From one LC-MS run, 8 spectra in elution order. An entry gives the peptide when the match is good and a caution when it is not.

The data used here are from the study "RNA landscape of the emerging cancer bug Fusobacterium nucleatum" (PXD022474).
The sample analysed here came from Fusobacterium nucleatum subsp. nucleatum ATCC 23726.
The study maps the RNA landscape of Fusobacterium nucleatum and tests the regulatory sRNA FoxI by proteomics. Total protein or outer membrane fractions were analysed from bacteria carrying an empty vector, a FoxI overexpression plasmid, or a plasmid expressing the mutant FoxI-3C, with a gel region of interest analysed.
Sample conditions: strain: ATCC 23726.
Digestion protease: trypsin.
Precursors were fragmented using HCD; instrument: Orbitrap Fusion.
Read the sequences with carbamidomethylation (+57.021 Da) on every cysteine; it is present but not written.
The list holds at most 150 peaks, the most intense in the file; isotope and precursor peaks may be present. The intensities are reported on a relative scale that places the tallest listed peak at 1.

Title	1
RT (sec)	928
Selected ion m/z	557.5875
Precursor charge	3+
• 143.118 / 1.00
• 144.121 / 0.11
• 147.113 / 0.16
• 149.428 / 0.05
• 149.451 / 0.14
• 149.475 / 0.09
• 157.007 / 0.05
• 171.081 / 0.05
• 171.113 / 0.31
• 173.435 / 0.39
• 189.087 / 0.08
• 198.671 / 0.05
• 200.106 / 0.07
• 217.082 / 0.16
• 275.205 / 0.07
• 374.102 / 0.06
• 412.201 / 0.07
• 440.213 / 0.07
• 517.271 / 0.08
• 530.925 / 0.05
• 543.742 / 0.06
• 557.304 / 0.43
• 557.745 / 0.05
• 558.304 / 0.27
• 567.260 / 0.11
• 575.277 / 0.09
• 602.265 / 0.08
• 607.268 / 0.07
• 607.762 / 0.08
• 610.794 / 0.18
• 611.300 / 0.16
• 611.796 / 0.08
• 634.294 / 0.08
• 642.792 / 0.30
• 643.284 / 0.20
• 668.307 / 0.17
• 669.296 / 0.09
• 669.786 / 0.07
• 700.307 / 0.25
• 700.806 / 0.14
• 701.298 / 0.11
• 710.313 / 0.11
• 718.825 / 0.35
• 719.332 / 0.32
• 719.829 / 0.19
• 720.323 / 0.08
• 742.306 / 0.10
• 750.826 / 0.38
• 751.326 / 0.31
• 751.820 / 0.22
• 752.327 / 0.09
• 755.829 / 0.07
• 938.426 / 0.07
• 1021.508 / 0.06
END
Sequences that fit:
  GLTDAQM[Oxidation]DDRM[Dioxidation]NKK (confidence 0.85)
Elemental formula: C64H111N21O27S2; Organism: Fusobacterium nucleatum; Order taken from the database: G1-L2, Q6-M7, D9-N12
Fragment matches:
a2 143.118
a2+i 144.121
y1 147.113
b2 171.113
internal TD-CO 189.087
internal TD 217.082
y2 275.205
y6(2+) 412.201
b5-H2O 440.213
y9(2+) 607.268
y10(2+) 642.792
y11(2+) 700.307
y11(2+)+i 700.806
y12-CH4SO(2+) 718.825
y12-CH4SO(2+)+i 719.332
y12-CH4SO(2+)+2i 719.829
y12-NH3(2+) 742.306
y12(2+) 750.826
y12(2+)+i 751.326
y7 938.426

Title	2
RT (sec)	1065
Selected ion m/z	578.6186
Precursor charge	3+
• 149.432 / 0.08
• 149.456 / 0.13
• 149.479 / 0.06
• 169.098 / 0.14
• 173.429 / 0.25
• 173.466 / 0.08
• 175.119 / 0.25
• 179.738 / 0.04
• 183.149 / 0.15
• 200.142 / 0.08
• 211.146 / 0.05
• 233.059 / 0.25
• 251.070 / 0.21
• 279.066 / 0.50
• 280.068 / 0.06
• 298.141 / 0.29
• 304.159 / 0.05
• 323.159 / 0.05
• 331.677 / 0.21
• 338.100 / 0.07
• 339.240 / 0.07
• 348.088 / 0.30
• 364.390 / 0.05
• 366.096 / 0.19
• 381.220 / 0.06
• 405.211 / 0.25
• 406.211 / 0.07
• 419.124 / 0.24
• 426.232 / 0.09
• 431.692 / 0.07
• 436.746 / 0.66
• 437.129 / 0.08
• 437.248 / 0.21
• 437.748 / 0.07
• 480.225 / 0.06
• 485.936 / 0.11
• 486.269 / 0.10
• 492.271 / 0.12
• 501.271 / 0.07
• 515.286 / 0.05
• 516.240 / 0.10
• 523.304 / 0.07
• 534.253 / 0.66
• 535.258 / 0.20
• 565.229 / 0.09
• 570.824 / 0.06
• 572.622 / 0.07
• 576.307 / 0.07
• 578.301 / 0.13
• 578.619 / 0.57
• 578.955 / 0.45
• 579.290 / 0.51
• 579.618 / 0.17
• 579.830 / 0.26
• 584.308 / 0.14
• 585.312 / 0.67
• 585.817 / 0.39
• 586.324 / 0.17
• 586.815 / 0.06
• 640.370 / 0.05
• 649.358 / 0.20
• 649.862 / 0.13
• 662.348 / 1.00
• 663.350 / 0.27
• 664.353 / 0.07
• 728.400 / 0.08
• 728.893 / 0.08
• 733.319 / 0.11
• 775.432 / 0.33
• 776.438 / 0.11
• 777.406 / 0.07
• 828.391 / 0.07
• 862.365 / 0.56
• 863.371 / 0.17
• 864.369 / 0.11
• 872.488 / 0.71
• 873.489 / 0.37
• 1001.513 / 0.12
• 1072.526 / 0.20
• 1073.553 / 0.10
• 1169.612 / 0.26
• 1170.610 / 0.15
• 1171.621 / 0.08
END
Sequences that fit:
  M[Dioxidation]DSAKPAEPLKETER (confidence 0.90)
Elemental formula: C71H120N20O28S; Organism: Fusobacterium nucleatum; Order taken from the database: M1-D2, P6-A7
Fragment matches:
internal PA 169.098
y1 175.119
internal PL-CO 183.149
internal PL 211.146
a2 251.070
b2 279.066
b2+i 280.068
internal PAE 298.141
y2 304.159
y5-NH3(2+) 323.159
y5(2+) 331.677
a3 338.100
internal PLK 339.240
b3-H2O 348.088
b3 366.096
y3 405.211
y3+i 406.211
b4-H2O 419.124
b8(2+) 431.692
y7(2+) 436.746
b4 437.129
y7(2+)+i 437.248
y7(2+)+2i 437.748
y13(3+) 485.936
y13(3+)+i 486.269
y8(2+) 501.271
y4-H2O 516.240
y4 534.253
y4+i 535.258
b5 565.229
p-H2O(3+) 572.622
y10-H2O(2+) 576.307
p(3+) 578.619
p(3+)+i 578.955
p(3+)+2i 579.290
y10(2+) 585.312
y10(2+)+i 585.817
y10(2+)+2i 586.324
y11(2+) 649.358
y11(2+)+i 649.862
y5 662.348
y5+i 663.350
y5+2i 664.353
y13(2+) 728.400
b7 733.319
y6 775.432
y6+i 776.438
y14-NH3(2+) 777.406
b8 862.365
b8+i 863.371
b8+2i 864.369
y7 872.488
y7+i 873.489
y8 1001.513
y10 1169.612
y10+i 1170.610
y10+2i 1171.621

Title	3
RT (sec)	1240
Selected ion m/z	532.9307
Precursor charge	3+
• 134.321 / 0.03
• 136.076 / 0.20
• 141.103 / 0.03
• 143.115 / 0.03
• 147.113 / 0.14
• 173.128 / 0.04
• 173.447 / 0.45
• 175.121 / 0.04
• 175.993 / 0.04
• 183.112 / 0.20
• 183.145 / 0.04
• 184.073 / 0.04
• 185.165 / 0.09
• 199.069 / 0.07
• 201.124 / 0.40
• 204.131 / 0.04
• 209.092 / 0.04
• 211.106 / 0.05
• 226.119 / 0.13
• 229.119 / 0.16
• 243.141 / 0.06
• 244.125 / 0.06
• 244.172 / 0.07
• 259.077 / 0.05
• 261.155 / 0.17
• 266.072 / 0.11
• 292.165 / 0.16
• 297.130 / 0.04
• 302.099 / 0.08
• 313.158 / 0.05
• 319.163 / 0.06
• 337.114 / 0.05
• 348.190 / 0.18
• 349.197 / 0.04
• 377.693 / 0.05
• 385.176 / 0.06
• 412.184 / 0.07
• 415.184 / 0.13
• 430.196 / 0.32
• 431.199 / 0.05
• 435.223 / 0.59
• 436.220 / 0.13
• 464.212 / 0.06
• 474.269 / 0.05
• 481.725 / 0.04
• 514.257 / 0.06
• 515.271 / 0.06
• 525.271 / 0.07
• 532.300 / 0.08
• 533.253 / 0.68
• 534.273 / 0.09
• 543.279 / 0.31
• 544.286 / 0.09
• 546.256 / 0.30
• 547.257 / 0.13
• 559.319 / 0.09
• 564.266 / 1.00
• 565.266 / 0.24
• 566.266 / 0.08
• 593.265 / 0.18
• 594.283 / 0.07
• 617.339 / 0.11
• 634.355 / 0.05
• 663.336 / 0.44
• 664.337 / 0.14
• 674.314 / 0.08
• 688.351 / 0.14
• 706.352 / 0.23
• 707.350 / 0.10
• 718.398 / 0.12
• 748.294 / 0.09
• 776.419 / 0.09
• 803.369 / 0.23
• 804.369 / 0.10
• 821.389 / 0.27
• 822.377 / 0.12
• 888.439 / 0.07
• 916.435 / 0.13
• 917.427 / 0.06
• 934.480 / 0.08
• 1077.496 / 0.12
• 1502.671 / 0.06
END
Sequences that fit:
  EVYKN[Deamidated]GELVESSNK (confidence 0.90)
Elemental formula: C68H109N17O27; Organism: Fusobacterium nucleatum; Order taken from the database: E1-V2, Y3-K4, N5-E7
Fragment matches:
immonium Y 136.076
y1 147.113
a2 201.124
b2-H2O 211.106
b2 229.119
y2 261.155
internal YK 292.165
internal N[Deamidated]GE 302.099
y3 348.190
y3+i 349.197
internal N[Deamidated]GEL 415.184
internal KN[Deamidated]GE 430.196
internal KN[Deamidated]GE+i 431.199
y4 435.223
y5-H2O 546.256
y5-H2O+i 547.257
y5 564.266
y5+i 565.266
y5+2i 566.266
y6 663.336
y6+i 664.337
b6-H2O 674.314
y7 776.419
b7-H2O 803.369
b7-H2O+i 804.369
y8-NH3 888.439
b8-H2O 916.435
y10 1077.496

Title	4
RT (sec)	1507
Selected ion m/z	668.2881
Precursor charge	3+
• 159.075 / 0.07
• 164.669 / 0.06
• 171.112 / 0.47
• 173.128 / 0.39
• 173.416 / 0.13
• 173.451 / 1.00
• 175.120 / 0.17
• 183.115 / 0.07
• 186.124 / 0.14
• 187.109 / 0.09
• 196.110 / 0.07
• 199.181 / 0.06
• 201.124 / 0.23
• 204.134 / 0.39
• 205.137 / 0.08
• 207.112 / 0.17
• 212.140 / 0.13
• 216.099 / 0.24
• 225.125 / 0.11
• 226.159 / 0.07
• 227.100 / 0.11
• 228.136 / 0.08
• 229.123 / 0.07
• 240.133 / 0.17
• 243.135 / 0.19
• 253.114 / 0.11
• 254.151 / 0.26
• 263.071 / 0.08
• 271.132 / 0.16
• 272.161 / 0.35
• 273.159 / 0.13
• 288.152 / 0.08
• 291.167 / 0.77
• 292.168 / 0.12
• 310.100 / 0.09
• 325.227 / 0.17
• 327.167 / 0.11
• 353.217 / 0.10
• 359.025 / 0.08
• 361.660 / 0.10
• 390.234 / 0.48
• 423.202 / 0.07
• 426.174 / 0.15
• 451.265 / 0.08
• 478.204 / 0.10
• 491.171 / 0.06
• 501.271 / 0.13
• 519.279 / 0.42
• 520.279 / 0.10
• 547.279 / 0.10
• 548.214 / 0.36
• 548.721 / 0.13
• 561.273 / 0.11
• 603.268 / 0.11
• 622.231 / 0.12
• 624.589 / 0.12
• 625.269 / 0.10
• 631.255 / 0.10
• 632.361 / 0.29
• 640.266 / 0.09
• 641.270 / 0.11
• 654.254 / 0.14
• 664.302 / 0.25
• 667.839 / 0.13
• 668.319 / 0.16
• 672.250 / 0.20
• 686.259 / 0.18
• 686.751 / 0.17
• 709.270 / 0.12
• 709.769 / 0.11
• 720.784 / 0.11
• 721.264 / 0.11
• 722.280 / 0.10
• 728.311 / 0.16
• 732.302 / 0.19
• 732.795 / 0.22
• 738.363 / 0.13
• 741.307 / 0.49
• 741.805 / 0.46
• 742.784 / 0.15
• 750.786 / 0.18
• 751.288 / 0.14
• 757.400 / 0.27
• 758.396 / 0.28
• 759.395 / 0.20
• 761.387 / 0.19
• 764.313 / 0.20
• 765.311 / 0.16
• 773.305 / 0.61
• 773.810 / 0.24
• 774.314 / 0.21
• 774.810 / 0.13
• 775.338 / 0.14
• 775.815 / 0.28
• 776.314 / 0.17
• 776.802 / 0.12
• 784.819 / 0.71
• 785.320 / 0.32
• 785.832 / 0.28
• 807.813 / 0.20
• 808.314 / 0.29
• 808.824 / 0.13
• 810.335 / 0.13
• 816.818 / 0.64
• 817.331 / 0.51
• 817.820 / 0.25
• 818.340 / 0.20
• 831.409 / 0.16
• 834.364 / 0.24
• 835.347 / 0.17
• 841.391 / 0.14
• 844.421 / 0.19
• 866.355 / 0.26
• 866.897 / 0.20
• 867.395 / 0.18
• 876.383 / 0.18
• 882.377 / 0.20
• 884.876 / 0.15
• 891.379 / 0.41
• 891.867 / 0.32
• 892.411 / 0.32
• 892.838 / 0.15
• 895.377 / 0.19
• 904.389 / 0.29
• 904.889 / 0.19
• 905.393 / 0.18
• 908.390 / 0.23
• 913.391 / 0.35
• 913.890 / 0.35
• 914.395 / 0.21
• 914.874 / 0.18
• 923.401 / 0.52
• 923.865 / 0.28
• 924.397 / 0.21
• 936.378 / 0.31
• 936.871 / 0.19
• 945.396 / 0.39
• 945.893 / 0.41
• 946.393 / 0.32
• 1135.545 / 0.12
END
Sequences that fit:
  IGTVSPEEEDM[Oxidation]EIEVSGK plus a calcium ion in place of two protons (+37.947 Da), site not determined (confidence 0.90)
Organism: Fusobacterium nucleatum
Fragment matches:
b2 171.112
y2-H2O 186.124
y2-NH3 187.109
y2 204.134
y2+i 205.137
b3-H2O 254.151
b3 272.161
y3-H2O 273.159
y3 291.167
y3+i 292.168
b4-H2O 353.217
y4 390.234
y5-H2O 501.271
y5 519.279
y5+i 520.279
y6 632.361
y13-CH4SO(2+) 741.307
y13-CH4SO(2+)+i 741.805
y13(2+) 773.305
y13(2+)+i 773.810
y13(2+)+2i 774.314
y13(2+)+3i 774.810
y14-CH4SO(2+) 784.819
y14-CH4SO(2+)+i 785.320
y14-H2O(2+) 807.813
y14-NH3(2+) 808.314
y14(2+) 816.818
y15(2+) 866.355
y17-CH4SO(2+) 913.391
y17-CH4SO(2+)+i 913.890
y17-CH4SO(2+)+2i 914.395
y17-H2O(2+) 936.378
y17(2+) 945.396
y17(2+)+i 945.893
y17(2+)+2i 946.393

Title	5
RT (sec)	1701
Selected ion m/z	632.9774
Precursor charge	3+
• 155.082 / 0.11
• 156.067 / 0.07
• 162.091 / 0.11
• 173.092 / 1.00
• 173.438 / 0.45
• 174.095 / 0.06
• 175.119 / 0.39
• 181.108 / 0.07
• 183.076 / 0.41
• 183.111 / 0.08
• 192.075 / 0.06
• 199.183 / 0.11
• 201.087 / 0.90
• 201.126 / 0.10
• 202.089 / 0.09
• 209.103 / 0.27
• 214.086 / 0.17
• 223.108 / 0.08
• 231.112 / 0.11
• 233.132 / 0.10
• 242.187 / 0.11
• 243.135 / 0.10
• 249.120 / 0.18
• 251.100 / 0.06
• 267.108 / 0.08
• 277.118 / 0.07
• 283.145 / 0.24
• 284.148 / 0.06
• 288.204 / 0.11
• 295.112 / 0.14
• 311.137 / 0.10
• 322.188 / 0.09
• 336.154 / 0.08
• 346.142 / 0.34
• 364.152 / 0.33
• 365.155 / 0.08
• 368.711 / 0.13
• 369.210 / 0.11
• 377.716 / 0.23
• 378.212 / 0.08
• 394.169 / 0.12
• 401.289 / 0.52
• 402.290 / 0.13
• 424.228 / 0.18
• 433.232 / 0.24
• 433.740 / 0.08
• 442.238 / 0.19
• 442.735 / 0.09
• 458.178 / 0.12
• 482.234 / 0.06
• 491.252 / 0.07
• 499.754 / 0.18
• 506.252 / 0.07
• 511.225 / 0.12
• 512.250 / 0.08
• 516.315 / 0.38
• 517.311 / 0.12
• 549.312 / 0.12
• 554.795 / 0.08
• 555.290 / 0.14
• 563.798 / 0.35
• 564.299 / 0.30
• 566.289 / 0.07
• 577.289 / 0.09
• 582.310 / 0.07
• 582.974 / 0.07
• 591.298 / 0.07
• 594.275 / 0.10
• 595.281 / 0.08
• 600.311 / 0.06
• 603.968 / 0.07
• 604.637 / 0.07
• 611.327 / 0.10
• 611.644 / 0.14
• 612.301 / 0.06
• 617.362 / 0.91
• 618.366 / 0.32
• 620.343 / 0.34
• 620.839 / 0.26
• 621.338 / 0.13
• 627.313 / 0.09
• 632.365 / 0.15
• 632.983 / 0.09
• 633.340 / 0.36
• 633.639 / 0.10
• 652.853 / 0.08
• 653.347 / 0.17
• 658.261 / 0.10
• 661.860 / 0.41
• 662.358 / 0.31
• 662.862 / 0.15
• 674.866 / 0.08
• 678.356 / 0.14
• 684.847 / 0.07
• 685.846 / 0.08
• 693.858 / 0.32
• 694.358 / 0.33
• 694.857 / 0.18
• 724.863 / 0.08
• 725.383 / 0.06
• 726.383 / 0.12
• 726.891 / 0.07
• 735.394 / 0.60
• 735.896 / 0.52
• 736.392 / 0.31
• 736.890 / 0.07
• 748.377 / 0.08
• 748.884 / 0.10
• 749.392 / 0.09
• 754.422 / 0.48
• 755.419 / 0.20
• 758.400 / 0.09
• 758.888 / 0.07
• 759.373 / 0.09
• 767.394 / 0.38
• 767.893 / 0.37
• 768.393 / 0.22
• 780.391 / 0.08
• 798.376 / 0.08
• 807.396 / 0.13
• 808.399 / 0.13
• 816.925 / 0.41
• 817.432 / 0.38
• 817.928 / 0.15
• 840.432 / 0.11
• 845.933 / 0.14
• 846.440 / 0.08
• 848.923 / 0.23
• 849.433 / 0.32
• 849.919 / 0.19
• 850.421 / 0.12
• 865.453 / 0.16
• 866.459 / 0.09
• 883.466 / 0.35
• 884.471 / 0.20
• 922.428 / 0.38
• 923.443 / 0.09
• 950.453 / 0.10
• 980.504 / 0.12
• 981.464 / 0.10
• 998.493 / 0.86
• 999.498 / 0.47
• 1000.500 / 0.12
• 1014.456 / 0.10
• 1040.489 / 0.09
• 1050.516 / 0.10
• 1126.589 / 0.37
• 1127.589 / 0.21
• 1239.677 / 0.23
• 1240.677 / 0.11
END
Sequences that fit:
  [Delta:H(2)C(2)]-SSYFM[Oxidation]LKDEHTDLLR (confidence 0.90)
Organism: Fusobacterium nucleatum; Order taken from the database: S1-S2
Fragment matches:
a2 173.092
a2+i 174.095
y1 175.119
b2-H2O 183.076
b2 201.087
b2+i 202.089
internal LK 242.187
internal EH 267.108
y2 288.204
internal FM[Oxidation] 295.112
a3 336.154
b3-H2O 346.142
b3 364.152
b3+i 365.155
y6-H2O(2+) 368.711
y6-H2O(2+)+i 369.210
y6(2+) 377.716
y3 401.289
y3+i 402.290
y7-H2O(2+) 433.232
y7(2+) 442.238
internal YFM[Oxidation] 458.178
y8(2+) 499.754
b4 511.225
y4 516.315
y9-H2O(2+) 554.795
y9-NH3(2+) 555.290
y9(2+) 563.798
y9(2+)+i 564.299
y13(3+) 566.289
y10-H2O(2+) 611.327
p-CH4SO(3+) 611.644
y5 617.362
y5+i 618.366
y10(2+) 620.343
y10(2+)+i 620.839
y10(2+)+2i 621.338
p-NH3(3+) 627.313
p(3+) 632.983
b5 658.261
y11-CH4SO(2+) 661.860
y11-CH4SO(2+)+i 662.358
y11-CH4SO(2+)+2i 662.862
y11-H2O(2+) 684.847
y11(2+) 693.858
y11(2+)+i 694.358
y11(2+)+2i 694.857
y12-CH4SO(2+) 735.394
y12-CH4SO(2+)+i 735.896
y12-CH4SO(2+)+2i 736.392
y12-CH4SO(2+)+3i 736.890
y6 754.422
y6+i 755.419
y12-NH3(2+) 758.888
y12(2+) 767.394
y12(2+)+i 767.893
y12(2+)+2i 768.393
y13-CH4SO(2+) 816.925
y13-CH4SO(2+)+i 817.432
y13-CH4SO(2+)+2i 817.928
y13(2+) 848.923
y7-H2O 865.453
y7-H2O+i 866.459
y7 883.466
y7+i 884.471
y8-NH3 981.464
y8 998.493
y8+i 999.498
y8+2i 1000.500
b8 1014.456
y9 1126.589
y9+i 1127.589
y10 1239.677
y10+i 1240.677

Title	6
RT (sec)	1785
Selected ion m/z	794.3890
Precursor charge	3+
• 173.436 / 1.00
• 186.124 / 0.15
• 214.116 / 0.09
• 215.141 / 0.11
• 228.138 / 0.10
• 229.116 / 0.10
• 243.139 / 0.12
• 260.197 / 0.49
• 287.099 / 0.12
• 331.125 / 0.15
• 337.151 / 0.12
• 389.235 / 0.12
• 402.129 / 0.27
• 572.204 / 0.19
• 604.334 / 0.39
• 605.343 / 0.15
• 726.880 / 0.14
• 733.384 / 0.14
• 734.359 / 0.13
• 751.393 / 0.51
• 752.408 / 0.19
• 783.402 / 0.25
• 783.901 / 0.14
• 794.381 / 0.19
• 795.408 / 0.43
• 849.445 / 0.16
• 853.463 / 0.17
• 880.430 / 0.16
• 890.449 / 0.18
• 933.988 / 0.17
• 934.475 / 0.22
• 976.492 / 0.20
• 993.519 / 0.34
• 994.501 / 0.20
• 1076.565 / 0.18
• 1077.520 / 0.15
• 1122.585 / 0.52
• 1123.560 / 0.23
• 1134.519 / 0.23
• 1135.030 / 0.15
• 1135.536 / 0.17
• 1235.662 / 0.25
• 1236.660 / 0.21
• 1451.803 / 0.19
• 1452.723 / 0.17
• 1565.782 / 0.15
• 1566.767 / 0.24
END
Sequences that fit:
  IN[Deamidated]GNDSTLNSEIENKFSQEIK (confidence 0.60)
  INGN[Deamidated]DSTLNSEIENKFSQEIK (confidence 0.25)
Organism: Fusobacterium nucleatum
Fragment matches (first sequence):
internal TL 215.141
b2 229.116
y2 260.197
internal N[Deamidated]GN 287.099
internal NSE 331.125
y3 389.235
y5 604.334
y6-H2O 733.384
y6-NH3 734.359
y6 751.393
y13(2+) 783.402
y13(2+)+i 783.901
p(3+) 794.381
y15(2+) 890.449
y16(2+) 933.988
y8-NH3 976.492
y8 993.519
y9 1122.585
y20(2+) 1134.519
y20(2+)+i 1135.030
y20(2+)+2i 1135.536
y10 1235.662
y10+i 1236.660
y13 1565.782

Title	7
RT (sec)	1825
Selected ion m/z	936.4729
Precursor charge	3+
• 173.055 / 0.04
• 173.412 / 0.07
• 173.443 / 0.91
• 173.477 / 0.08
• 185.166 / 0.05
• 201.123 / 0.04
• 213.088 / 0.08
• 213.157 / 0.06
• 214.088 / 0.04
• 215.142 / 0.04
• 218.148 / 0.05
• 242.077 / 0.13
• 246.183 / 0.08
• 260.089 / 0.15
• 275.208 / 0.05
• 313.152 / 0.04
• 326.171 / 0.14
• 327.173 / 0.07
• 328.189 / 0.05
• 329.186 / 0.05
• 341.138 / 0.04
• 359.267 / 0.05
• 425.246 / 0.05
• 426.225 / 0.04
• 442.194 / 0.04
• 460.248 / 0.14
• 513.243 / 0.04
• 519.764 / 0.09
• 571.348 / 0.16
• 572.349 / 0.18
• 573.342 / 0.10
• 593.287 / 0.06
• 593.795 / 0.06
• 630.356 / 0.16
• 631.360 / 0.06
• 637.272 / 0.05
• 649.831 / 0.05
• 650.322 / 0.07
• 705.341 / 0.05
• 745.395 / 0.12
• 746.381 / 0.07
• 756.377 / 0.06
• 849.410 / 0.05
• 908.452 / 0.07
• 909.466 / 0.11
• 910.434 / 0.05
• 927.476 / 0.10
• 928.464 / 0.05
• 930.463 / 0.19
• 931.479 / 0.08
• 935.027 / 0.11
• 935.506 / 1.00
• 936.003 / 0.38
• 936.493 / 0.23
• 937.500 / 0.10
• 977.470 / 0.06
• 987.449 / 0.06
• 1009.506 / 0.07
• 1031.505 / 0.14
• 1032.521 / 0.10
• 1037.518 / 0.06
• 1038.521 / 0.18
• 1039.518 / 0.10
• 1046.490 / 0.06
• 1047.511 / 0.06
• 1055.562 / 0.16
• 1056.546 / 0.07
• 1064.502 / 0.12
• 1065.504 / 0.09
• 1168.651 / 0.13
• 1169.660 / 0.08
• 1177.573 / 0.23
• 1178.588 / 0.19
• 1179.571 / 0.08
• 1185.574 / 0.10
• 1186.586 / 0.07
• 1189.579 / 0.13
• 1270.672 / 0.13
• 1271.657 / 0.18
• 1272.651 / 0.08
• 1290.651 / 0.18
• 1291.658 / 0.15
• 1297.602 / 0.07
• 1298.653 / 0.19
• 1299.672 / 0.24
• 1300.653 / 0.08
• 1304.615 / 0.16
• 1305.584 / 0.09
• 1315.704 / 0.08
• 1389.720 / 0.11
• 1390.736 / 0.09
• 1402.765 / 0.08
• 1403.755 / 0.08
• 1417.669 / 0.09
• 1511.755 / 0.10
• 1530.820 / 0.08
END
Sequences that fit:
  KIGEQEYESLLVIDGTTGQN[Deamidated]GLNQAK at M+1 (confidence 0.85)
Elemental formula: C120H196N32O45; Organism: Fusobacterium nucleatum; Order taken from the database: K1-E8, G15-T16, G18-Q19, N23-Q24, A25-K26
Fragment matches:
y2-NH3 201.123
y2 218.148
internal VID 328.189
y3-NH3 329.186
y4 460.248
y5 573.342
y6 630.356
y6+i 631.360
y7 745.395
y9 930.463
b8 977.470
y10 1031.505
b9-H2O 1046.490
b9 1064.502
b9+i 1065.504
b10 1177.573
y12 1189.579
b11 1290.651
b11+i 1291.658
y13 1304.615
b12 1389.720
y14 1417.669

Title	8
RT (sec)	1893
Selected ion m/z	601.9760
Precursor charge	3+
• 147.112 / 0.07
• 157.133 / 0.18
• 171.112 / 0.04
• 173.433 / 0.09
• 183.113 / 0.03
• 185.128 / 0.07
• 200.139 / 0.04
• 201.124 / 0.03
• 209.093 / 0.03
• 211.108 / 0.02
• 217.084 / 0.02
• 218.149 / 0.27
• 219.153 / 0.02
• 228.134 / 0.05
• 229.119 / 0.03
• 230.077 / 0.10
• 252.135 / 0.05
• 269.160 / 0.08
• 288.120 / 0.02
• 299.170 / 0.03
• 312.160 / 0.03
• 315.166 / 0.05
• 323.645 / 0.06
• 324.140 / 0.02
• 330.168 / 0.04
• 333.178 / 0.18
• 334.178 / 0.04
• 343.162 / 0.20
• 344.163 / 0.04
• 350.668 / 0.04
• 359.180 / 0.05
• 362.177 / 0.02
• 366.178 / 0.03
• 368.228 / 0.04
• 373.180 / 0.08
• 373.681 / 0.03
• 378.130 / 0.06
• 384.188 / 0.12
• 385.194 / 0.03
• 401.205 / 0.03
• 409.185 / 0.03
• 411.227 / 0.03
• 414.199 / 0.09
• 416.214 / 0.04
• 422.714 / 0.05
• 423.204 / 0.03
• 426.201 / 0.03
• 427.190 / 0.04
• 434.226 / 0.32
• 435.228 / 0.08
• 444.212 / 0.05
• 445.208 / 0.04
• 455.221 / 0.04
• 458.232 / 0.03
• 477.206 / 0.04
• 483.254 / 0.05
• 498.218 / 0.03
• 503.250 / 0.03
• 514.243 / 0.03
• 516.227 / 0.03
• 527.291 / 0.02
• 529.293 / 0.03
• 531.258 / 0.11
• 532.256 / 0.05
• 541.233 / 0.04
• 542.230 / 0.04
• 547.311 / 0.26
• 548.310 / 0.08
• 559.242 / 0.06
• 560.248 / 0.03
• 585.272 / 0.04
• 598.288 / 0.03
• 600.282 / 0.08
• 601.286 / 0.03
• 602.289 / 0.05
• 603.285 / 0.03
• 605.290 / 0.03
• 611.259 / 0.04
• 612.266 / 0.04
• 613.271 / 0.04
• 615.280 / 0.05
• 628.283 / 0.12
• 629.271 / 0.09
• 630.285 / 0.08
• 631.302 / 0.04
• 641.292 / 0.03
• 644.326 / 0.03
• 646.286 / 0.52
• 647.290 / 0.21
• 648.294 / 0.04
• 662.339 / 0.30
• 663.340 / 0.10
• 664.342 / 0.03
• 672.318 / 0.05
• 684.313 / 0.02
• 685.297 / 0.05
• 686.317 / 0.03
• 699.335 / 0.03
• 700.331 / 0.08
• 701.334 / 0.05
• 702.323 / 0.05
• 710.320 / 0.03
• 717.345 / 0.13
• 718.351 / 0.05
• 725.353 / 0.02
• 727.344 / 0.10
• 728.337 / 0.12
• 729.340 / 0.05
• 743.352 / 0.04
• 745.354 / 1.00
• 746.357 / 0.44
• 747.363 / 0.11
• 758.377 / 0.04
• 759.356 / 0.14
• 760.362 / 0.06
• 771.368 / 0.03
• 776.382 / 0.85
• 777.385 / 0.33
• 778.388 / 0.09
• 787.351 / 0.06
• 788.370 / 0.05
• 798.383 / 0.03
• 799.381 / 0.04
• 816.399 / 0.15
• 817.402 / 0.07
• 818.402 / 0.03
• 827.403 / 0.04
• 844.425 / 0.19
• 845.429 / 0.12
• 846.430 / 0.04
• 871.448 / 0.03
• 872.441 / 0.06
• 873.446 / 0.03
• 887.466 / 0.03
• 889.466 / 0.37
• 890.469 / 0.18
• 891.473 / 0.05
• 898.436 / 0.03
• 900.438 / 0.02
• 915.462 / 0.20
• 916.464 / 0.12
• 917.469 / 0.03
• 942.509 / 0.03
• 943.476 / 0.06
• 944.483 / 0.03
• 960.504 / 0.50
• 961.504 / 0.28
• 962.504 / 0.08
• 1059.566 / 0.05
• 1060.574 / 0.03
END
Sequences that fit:
  [Delta:H(2)C(2)]-NKDFDVVAINDLTDAK (confidence 0.80)
Fragment matches:
y1 147.112
internal AI-CO 157.133
internal VA 171.112
internal AI 185.128
y2-H2O 200.139
y2-NH3 201.124
internal TD 217.084
y2 218.149
y2+i 219.153
internal IN 228.134
internal DL 229.119
internal ND 230.077
b2-NH3 252.135
b2 269.160
internal TDA 288.120
internal AIN 299.170
y3-H2O 315.166
b5(2+) 323.645
internal DLT 330.168
y3 333.178
y3+i 334.178
internal IND 343.162
internal IND+i 344.163
b3-H2O 366.178
b6(2+) 373.180
b6(2+)+i 373.681
internal DFD 378.130
b3 384.188
b3+i 385.194
internal LTDA 401.205
b7-NH3(2+) 414.199
y4-H2O 416.214
b7(2+) 422.714
y4 434.226
y4+i 435.228
internal NDLT 444.212
b8(2+) 458.232
b4 531.258
y5 547.311
y5+i 548.310
y6-H2O 644.326
b5 646.286
b5+i 647.290
b5+2i 648.294
y6 662.339
y6+i 663.340
y6+2i 664.342
b6-H2O 727.344
b6 745.354
b6+i 746.357
b6+2i 747.363
y7-H2O 758.377
y7-NH3 759.356
y7-NH3+i 760.362
y7 776.382
y7+i 777.385
y7+2i 778.388
b7-NH3 827.403
b7 844.425
b7+i 845.429
b7+2i 846.430
y8-H2O 871.448
y8-NH3 872.441
y8-NH3+i 873.446
a8 887.466
y8 889.466
y8+i 890.469
y8+2i 891.473
b8-NH3 898.436
b8 915.462
b8+i 916.464
b8+2i 917.469
y9-NH3 943.476
y9-NH3+i 944.483
y9 960.504
y9+i 961.504
y9+2i 962.504
y10 1059.566
y10+i 1060.574